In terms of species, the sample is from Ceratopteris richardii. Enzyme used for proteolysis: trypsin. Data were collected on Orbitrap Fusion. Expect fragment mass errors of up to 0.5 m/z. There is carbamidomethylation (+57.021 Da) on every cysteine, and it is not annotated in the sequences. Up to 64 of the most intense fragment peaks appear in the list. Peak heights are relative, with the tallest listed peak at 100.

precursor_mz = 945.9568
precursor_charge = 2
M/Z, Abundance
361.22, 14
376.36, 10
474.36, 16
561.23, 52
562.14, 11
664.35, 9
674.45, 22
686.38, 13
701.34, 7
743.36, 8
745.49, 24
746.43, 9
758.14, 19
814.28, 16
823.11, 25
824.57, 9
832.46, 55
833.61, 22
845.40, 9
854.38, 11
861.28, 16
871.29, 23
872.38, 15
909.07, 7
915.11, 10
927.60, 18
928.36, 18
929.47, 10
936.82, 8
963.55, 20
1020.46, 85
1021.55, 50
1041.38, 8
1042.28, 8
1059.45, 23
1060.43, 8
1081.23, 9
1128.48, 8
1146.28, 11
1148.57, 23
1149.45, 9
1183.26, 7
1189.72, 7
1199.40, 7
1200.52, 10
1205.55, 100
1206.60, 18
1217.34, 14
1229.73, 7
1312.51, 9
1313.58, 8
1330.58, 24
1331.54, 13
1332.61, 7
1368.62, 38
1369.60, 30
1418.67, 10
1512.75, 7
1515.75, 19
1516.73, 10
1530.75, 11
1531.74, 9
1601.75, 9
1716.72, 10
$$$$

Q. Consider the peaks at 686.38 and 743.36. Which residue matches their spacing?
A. The step is 56.98; glycine (G) has residue mass 57.02 and matches it.

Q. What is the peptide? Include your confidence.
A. FVEFYGQGMSALSLADR (confidence 0.99)

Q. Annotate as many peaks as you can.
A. 1205.55 (y12) | 1020.46 (y10) | 832.46 (y8) | 561.23 (y5) | 1021.55 (y10 M+1) | 1368.62 (y13) | 1369.60 (y13 M+1) | 823.11 (y15(2+)) | 745.49 (y7) | 1330.58 (b12) | 1148.57 (y11) | 871.29 (b7) | 1059.45 (b9) | 674.45 (y6) | 833.61 (y8 M+1) | 963.55 (y9) | 1515.75 (y14) | 1206.60 (y12 M+1) | 928.36 (b8) | 474.36 (y4) | 872.38 (b7 M+1) | 361.22 (y3) | 686.38 (b5) | 1331.54 (b12 M+1) | 1530.75 (b14) | 854.38 (b7-NH3) | 562.14 (y5 M+1) | 1516.73 (y14 M+1) | 1200.52 (b11-NH3) | 929.47 (b8 M+1) | 1716.72 (b16) | 1149.45 (y11 M+1) | 746.43 (y7 M+1) | 1531.74 (b14 M+1) | 1312.51 (b12-H2O) | 1601.75 (b15) | 1041.38 (b9-H2O) | 743.36 (b6) | 936.82 (prec-H2O(2+)) | 1128.48 (b10-H2O) | 1060.43 (b9 M+1) | 1512.75 (b14-H2O) | 1199.40 (b11-H2O)

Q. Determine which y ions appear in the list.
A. y3, y4, y5, y6, y7, y8, y9, y10, y11, y12, y13, y14 and y15.